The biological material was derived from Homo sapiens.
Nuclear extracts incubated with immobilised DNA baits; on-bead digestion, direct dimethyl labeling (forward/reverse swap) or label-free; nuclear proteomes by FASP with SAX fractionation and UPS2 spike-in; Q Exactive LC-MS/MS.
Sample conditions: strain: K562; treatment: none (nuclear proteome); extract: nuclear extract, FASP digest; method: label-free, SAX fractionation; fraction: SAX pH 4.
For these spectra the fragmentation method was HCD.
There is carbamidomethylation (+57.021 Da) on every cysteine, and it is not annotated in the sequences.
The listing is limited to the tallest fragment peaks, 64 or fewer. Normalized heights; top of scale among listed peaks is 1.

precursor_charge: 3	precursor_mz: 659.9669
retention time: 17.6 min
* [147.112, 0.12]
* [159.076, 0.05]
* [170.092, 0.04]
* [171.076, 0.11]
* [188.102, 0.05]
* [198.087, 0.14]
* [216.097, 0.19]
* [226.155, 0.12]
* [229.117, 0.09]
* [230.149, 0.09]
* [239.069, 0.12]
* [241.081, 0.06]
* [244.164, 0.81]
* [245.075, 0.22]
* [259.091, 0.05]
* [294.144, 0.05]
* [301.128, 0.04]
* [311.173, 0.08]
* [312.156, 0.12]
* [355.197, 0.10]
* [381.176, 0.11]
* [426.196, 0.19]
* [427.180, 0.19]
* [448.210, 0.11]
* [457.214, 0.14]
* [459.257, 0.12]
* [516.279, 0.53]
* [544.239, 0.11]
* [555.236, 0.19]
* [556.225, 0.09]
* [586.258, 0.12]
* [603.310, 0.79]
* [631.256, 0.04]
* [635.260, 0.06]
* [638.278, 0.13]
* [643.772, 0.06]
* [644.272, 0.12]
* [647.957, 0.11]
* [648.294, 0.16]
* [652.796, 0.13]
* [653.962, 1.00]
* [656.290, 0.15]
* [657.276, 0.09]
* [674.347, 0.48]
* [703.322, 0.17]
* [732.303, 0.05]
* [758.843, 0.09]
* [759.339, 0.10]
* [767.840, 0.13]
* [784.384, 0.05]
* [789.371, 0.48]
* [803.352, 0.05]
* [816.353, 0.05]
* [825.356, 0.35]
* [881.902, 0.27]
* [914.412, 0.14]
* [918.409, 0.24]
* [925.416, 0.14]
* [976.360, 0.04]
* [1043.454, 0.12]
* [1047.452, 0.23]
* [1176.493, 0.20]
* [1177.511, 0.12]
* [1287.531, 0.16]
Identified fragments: 653.962 [precursor-H2O+++], 244.164 [y2], 603.310 [y6], 516.279 [y5], 789.371 [y8], 674.347 [y7], 825.356 [y15++], 881.902 [y16++], 918.409 [y9], 1047.452 [y10], 245.075 [internal-DE], 1176.493 [y11], 427.180 [b4-NH3], 426.196 [b4-H2O], 555.236 [b5-H2O], 216.097 [b2], 703.322 [y13++], 1287.531 [b11-NH3], 656.290 [b6-H2O], 457.214 [b8-H2O++], 198.087 [b2-H2O], 914.412 [b8-NH3], 925.416 [y17++], 652.796 [y12++], 767.840 [y14++], 147.112 [y1], 312.156 [b3-NH3], 226.155 [y2-H2O], 586.258 [b10-H2O++], 1043.454 [b9-NH3], 459.257 [y4], 644.272 [b11-NH3++], 355.197 [y3-NH3], 759.339 [y14-NH3++], 657.276 [b6-NH3], 556.225 [b5-NH3], 758.843 [y14-H2O++], 230.149 [internal-TK], 229.117 [internal-LD], 311.173 [b3-H2O], 241.081 [internal-EE-H2O], 643.772 [b11-H2O++], 188.102 [a2], 784.384 [b7-H2O], 816.353 [y15-H2O++], 259.091 [internal-EE], 159.076 [internal-AS]
Peptide: QSLDETKEEEDASGSQPK
Assignment confidence: firm
Modified residues: none
Molecular formula: C79H128N22O37
Calculated monoisotopic mass: 1976.8811 Da
Mass error: -1.1 ppm
Share of listed intensity explained: 87%
Bond coverage: 16 of 17
Measured neutral mass: 1976.879 Da
Order not shown by the fragments: S15-Q16